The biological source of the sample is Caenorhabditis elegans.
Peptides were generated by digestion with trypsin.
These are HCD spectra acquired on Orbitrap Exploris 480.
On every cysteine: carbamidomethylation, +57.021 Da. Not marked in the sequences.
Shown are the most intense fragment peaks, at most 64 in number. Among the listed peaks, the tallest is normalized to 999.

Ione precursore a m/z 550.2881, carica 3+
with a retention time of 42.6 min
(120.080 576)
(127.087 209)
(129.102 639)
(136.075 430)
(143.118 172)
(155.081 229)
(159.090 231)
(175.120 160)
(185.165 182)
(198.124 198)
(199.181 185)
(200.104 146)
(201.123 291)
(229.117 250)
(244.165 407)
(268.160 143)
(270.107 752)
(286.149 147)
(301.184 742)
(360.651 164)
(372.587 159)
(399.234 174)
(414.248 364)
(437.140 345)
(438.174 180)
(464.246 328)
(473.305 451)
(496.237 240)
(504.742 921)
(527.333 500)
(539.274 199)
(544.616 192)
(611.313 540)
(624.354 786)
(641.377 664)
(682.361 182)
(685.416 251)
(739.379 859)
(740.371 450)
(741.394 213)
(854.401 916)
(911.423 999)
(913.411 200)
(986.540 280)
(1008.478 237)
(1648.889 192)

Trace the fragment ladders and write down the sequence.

The precursor, m/z 550.2881 with charge state 3+, has neutral mass 1647.842 Da.

Take water plus a proton (19.018) as the start and read the y series from the C-terminus:
y2 244.165: +225.147 = a gap that could be K + P
y3 301.184: +57.019 = G
y4 464.246: +163.062 = Y
y5 611.313: +147.067 = F
y6 682.361: +71.048 = A
y7 739.379: +57.018 = G
y8 854.401: +115.022 = D
y9 911.423: +57.022 = G
y10 1008.478: +97.055 = P
Delta mass, final y ion to intact peptide (MH+): 640.37 = an open gap

b series from the N-terminal end, starting value H+ (1.007):
b? 414.248: +413.241 = an open gap
b? 527.333: +113.085 = L/I
b? 641.377: +114.044 = N

Reading, N- to C-terminus: [413.241 Da]LNPGDGAFYG[225.147 Da] (unresolved stretches are given as masses). L stands for leucine or isoleucine, which have the same mass.

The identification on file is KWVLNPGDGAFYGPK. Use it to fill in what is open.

Gap 413.241 -> KWV (413.243)
Gap 225.147 -> PK (225.148)
Its calculated mass is 1647.841 Da, and the precursor gives 1647.842.

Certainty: 99%
Fragment assignments:
F immonium 120.080
internal PG-CO 127.087
y1-H2O+ 129.102
Y immonium 136.075
internal PG 155.081
W immonium 159.090
y2+ 244.165
internal PGD 270.107
y3+ 301.184
b3+ 414.248
y4+ 464.246
y10-NH3++ 496.237
y10++ 504.742
b4+ 527.333
parent-NH3+++ 544.616
y5+ 611.313
b5-NH3+ 624.354
b5+ 641.377
y6+ 682.361
y7+ 739.379
y8+ 854.401
y9+ 911.423
y10+ 1008.478